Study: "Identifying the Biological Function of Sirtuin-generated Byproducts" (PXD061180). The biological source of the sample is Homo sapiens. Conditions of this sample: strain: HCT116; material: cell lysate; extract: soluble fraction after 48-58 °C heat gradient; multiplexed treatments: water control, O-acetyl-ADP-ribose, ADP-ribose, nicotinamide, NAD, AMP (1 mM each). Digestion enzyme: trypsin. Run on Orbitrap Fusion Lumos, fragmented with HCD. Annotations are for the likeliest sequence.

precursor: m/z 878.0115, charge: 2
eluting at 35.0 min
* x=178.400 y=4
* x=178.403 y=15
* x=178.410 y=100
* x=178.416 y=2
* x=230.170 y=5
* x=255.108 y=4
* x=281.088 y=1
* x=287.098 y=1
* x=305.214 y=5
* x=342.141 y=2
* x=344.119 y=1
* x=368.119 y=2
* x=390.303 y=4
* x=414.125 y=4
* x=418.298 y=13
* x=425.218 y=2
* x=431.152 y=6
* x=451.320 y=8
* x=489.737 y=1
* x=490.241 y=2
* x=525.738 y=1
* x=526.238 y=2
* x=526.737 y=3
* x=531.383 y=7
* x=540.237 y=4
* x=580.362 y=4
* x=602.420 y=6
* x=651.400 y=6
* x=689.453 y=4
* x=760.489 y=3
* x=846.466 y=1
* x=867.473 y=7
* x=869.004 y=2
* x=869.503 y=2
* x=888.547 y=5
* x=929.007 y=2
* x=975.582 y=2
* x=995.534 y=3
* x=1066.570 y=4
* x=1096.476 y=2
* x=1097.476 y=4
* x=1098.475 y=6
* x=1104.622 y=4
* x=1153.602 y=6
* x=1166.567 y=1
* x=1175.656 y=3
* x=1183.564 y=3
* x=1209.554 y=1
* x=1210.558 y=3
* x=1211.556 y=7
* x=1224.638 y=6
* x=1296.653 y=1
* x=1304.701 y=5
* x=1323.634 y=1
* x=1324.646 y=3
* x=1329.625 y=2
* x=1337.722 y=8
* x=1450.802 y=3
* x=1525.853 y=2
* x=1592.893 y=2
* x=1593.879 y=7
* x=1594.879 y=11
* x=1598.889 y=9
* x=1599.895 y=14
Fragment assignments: {"y1 +K[TMTpro]": 451.32, "y2 +E": 580.36, "y3 +A": 651.40, "y5 +SE": 867.47, "y6 +Q": 995.53, "y7 +A": 1066.57, "y8 +S": 1153.60, "y9 +A": 1224.64, "y10 +L": 1337.72, "b1 +[TMTpro]-L": 418.30, "b2 +L": 531.38, "b3 +A": 602.42, "b4 +S": 689.45, "b5 +A": 760.49, "b6 +Q": 888.55, "b7 +S": 975.58, "b8 +E": 1104.62, "b9 +A": 1175.66, "b10 +E": 1304.70, "a1": 390.30, "precursor-H2O++": 869.00, "precursor-NH3++": 869.50, "intact tag": 305.21}
Proposed sequence: [TMTpro]-LLASAQSEAEK[TMTpro] (99%)
Chemical formula: C64[13C]14H133N15[15N]4O25
Taxon: Homo sapiens
Measured neutral mass: 1754.008 Da